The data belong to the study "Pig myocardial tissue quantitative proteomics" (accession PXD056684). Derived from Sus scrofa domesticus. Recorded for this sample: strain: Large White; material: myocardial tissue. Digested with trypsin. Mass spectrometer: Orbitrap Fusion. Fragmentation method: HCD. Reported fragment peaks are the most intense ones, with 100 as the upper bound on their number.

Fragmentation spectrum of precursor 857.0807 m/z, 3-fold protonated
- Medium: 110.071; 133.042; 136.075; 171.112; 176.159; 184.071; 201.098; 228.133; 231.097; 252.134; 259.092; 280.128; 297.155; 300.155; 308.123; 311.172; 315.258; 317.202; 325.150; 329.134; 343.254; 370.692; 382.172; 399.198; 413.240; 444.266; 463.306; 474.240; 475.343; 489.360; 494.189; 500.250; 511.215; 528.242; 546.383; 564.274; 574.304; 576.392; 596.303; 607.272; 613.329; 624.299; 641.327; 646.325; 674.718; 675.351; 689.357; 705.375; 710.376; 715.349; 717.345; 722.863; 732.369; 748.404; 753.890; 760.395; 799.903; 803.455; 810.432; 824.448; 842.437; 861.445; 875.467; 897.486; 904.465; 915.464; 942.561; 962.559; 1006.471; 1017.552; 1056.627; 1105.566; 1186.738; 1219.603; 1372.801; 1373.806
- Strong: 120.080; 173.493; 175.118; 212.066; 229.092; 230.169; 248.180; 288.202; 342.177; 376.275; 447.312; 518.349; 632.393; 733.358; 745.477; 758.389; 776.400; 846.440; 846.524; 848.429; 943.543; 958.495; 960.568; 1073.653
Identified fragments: y1+ +R (175.12), y2+ +L (288.20), y7+ (689.36), y8+ +A (760.40), y9+ +T (861.45), y10+ +P (958.50), y11+ +F (1105.57), b2+ +(tmt)-VD (444.27), b4+ +SD (646.33), b5+ +S (733.36), b6+ +L (846.44), b7+ +C(cam) (1006.47), y14-H2O++ (722.86), b5-H2O+ (715.35), imm(F) (120.08), imm(C(cam)) (133.04), tag ion (230.17)
Putative peptide: (tmt)-VDSDSLC(cam)TEEVFPTAGAGTDLR
Posterior probability: 99%
Precursor error: -0.5 ppm; Matched intensity: 22%; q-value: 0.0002; Precursor neutral mass: 2568.220 Da; Residues the ladder does not order: V1-D2, S3-D4, T8-V11, G16-D20